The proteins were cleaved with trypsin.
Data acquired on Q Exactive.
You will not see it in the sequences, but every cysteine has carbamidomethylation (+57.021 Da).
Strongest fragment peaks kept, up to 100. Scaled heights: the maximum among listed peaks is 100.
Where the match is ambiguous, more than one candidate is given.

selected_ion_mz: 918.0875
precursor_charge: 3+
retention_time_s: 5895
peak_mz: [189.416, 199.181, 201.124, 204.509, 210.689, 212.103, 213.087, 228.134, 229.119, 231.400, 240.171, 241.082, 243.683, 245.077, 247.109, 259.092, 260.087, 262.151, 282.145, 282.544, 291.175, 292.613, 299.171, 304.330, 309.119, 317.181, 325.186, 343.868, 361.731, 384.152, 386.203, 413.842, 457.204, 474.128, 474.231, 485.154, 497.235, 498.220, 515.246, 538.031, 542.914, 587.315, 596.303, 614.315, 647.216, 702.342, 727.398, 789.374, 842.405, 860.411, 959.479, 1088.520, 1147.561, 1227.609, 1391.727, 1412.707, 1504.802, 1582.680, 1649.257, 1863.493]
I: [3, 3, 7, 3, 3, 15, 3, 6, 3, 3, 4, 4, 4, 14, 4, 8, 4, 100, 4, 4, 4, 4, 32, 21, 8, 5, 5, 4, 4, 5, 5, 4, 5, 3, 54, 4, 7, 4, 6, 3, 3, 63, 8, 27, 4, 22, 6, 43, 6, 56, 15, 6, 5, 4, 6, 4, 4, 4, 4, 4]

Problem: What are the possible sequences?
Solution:
#1 NALSEVLEQYGSDEEEVASDLPDSR (confident, 98%)

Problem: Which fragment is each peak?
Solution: 201.124: int LS; 213.087: int PD; 229.119: int EV; 241.082: int EE-H2O; 245.077: int DE; 259.092: int EE; 260.087: int GSD; 262.151: y2; 282.145: b3-NH3; 299.171: b3; 386.203: b4; 457.204: y4-NH3; 474.231: y4; 497.235: b5-H2O; 498.220: b5-NH3; 515.246: b5; 587.315: y5; 596.303: b6-H2O; 614.315: b6; 702.342: y6; 727.398: b7; 789.374: y7; 842.405: y8-H2O; 860.411: y8; 959.479: y9; 1088.520: y10; 1147.561: b10

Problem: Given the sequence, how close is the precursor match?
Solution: With a calculated m/z of 918.0859, the error comes to +1.7 ppm.